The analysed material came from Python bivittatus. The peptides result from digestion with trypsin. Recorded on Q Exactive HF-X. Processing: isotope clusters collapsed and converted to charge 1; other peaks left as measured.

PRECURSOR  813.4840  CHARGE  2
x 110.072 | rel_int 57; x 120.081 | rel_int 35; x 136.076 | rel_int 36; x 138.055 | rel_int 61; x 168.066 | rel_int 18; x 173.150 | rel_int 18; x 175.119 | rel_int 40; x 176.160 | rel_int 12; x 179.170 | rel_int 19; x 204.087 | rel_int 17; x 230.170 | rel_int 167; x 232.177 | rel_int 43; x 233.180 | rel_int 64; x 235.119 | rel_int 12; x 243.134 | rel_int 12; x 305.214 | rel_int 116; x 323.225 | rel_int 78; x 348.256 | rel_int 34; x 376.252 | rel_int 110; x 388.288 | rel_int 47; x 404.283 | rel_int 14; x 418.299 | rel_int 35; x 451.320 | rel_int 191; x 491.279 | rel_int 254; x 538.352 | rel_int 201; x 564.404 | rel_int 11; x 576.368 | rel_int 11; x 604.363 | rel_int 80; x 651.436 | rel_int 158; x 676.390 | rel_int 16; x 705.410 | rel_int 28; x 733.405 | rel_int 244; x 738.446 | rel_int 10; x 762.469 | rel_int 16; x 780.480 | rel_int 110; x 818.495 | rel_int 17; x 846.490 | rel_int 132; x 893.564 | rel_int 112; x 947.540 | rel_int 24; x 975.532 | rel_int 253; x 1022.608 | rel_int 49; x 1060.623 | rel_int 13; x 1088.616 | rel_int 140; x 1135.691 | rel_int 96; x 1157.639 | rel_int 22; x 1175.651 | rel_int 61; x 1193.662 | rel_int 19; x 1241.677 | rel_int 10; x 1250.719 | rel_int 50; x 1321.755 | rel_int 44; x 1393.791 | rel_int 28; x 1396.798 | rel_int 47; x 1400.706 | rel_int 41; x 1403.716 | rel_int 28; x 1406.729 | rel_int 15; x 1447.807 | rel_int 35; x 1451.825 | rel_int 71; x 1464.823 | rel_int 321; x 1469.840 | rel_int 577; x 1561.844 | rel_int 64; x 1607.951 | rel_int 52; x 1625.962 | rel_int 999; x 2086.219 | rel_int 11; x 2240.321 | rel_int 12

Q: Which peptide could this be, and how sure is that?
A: (+304.21)-ADLELELSK(+304.21)
Chance of being right: 0.99

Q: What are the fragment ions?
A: 1625.962 precursor, 491.279 b2, 975.532 b6, 733.405 b4, 538.352 y2, 451.320 y1, 651.436 y3, 1088.616 b7, 846.490 b5, 305.214 whole tag, 893.564 y5, 780.480 y4, 376.252 b1, 1135.691 y7, 604.363 b3, 1175.651 b8, 1250.719 y8, 1022.608 y6, 348.256 a1, 705.410 a4, 947.540 a6, 1157.639 b8-H2O, 818.495 a5, 762.469 y4-H2O, 1060.623 a7, 243.134 internal-LE, 576.368 a3

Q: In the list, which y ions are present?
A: y1, y2, y3, y4, y5, y6, y7 and y8.

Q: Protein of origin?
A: Plectin isoform X1 (LOC103048428, A0A9F3QTW4), residues 1942 to 1950.

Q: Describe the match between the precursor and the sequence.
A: Expected m/z 813.4839; deviation +0.1 ppm.